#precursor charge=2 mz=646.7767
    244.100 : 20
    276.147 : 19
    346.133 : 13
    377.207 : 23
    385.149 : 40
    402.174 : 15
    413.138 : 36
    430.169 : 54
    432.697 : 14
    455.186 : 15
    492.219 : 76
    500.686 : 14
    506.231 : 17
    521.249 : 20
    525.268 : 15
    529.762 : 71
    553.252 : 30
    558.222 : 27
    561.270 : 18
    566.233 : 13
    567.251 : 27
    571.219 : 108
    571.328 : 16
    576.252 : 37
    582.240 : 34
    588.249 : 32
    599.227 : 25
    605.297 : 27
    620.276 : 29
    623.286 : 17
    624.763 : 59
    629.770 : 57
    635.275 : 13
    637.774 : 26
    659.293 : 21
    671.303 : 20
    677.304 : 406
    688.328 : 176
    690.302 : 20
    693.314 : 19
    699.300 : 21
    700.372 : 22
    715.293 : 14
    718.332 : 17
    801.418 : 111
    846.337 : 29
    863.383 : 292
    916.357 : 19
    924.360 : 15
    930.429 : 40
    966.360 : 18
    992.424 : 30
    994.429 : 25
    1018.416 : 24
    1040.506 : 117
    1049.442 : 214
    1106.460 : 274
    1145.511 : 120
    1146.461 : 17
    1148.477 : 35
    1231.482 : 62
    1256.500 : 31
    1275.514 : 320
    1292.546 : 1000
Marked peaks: y3 = 377.207, a4 = 402.174, b4 = 430.169, y4 = 492.219, y5 = 620.276, precursor-H2O++ = 637.774, y6-H2O = 659.293, y6 = 677.304, y7 = 863.383, b8 = 916.357, y8 = 992.424, y9 = 1049.442, y10 = 1106.460, b10 = 1146.461, precursor = 1292.546
Leading candidate: WGGEWGQDTEK (high)
Molecular formula: C57H77N15O20
Monoisotopic mass: 1291.5469 Da
Bonds covered: 9 of 10
Source protein: Uncharacterized protein (PDIGIT_LOCUS11957, A0A9W4UQ97)
Location: 41-51
Order taken from the database: T9-E10

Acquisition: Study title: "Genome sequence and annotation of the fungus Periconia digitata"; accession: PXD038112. Organism of origin: Periconia digitata. The sample: strain: Y3 (CNCM I-4278); material: mycelium. Proteolytic enzyme: trypsin. MS instrument: timsTOF Pro.